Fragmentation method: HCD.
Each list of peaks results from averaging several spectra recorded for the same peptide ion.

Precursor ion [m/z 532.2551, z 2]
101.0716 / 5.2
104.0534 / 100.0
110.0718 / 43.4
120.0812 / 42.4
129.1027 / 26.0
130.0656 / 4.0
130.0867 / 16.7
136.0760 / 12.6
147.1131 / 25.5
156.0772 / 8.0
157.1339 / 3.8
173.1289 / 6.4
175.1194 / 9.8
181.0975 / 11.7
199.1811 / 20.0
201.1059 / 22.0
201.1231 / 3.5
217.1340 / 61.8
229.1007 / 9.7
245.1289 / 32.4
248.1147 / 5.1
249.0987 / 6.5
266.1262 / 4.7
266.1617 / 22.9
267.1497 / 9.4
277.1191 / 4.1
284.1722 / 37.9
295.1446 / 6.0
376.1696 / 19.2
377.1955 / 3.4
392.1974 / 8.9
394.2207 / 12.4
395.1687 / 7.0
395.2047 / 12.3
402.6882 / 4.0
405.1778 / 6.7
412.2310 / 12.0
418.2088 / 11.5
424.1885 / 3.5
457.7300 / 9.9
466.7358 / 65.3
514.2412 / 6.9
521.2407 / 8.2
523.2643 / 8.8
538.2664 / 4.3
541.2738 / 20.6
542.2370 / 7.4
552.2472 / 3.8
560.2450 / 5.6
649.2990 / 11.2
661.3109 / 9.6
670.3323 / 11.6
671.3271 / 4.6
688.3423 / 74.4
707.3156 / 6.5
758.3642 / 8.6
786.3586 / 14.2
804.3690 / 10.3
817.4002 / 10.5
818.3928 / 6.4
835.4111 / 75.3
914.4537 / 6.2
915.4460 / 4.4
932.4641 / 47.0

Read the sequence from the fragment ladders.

The uncharged mass of the precursor at m/z 532.2551 (2+) is 1062.496 Da.

We read the y series from the C-terminus, starting from water plus a proton (19.018):
y1 147.1131: +128.0953 = K
y2 284.1722: +137.0591 = H
y3 412.2310: +128.0588 = Q
y4 541.2738: +129.0428 = E
y5 688.3423: +147.0685 = F
y6 835.4111: +147.0688 = F
y7 932.4641: +97.0530 = P
Last y ion to MH+: 131.04 = M

b series, N-terminal end first, starting from the mass of a proton (1.007):
b2 229.1007: +228.0934 = maybe D + L/I, or E + V, or M + P, or N + N; order not shown
b3 376.1696: +147.0689 = F

So the match is MPFFEQHK, and its mass works out to 1062.496 Da.

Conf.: 99%
Identified fragments: 101.07 imm(Q) | 104.05 imm(M) | 110.07 imm(H) | 120.08 imm(F) | 129.10 y1-H2O | 130.09 y1-NH3 | 147.11 y1 | 201.11 a2 | 217.13 PF-CO internal | 229.10 b2 | 245.13 PF internal | 266.13 QH internal | 266.16 y2-H2O | 267.15 FF-CO internal | 277.12 FE internal | 284.17 y2 | 295.14 FF internal | 376.17 b3 | 392.20 PFF internal | 394.22 y3-H2O | 395.17 EQH internal | 395.20 y3-NH3 | 405.18 FEQ internal | 412.23 y3 | 418.21 y6++ | 424.19 FFE internal | 457.73 y7-H2O++ | 466.74 y7++ | 521.24 PFFE internal | 523.26 y4-H2O | 541.27 y4 | 542.24 FEQH internal | 552.25 FFEQ internal | 649.30 PFFEQ internal | 670.33 y5-H2O | 671.33 y5-H2O 13C | 688.34 y5 | 786.36 PFFEQH internal | 817.40 y6-H2O | 818.39 y6-H2O 13C | 835.41 y6 | 914.45 y7-H2O | 915.45 y7-NH3 | 932.46 y7